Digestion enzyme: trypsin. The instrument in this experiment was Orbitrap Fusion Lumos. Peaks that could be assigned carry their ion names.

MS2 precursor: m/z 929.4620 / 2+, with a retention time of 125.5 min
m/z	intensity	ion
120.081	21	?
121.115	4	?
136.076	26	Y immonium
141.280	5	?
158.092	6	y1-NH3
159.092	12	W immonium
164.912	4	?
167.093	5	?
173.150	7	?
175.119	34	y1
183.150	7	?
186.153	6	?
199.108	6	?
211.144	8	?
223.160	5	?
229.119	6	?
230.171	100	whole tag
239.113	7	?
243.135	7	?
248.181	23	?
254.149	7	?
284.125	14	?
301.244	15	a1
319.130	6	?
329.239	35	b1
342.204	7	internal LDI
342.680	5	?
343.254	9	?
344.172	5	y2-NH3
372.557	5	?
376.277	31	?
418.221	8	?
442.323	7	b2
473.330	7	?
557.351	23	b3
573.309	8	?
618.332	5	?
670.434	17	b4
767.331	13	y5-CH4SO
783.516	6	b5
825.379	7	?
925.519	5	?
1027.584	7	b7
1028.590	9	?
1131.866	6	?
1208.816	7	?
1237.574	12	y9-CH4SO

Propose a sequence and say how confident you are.
[TMT6plex]-VLDILEDYC[Carbamidomethyl]M[Oxidation]WR (0.99)

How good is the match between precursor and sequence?
The calculated m/z comes out at 929.4575, for an error of +4.9 ppm.

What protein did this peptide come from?
SWI/SNF-related matrix-associated actin-dependent regulator of chromatin subfamily A member 5 (Smarca5, Q91ZW3), residues 510 to 521.

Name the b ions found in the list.
b1, b2, b3, b4, b5 and b7.